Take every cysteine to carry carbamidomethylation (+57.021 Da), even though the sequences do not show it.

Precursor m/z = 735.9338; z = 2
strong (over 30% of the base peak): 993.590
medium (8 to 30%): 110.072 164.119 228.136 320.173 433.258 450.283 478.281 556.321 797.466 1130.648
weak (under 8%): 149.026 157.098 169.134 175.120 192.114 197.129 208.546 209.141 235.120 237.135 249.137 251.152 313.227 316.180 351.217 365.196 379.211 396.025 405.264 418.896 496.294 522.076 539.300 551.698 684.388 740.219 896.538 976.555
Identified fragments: y1 +R = 175.12 | y5 = 556.32 | y6 +Q = 684.39 | y7 +I = 797.47 | y8 +V = 896.54 | y9 +P = 993.59 | y10 +H = 1130.65 | b2 +VG = 157.10 | b3 +A = 228.14 | b5 +IH = 478.28 | y5-NH3 = 539.30 | y9-NH3 = 976.56 | a5 = 450.28 | internal PV-CO = 169.13 | internal PV = 197.13 | internal HP = 235.12 | internal IH = 251.15 | internal GAIH = 379.21 | immonium H = 110.07
Peptide matches: {"VGAIHPVIQPVGQR": 0.99}
Molecular formula: C66H111N21O17; Monoisotopic mass: 1469.8467 Da; Precursor mass error: +4.3 ppm; Backbone bonds with an ion: 9 of 13; Species: Homo sapiens; Neutral mass: 1469.853 Da; Order not shown by the fragments: V1-G2, P10-Q13

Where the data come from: Species sampled: Homo sapiens. The experiment used HCD for fragmentation.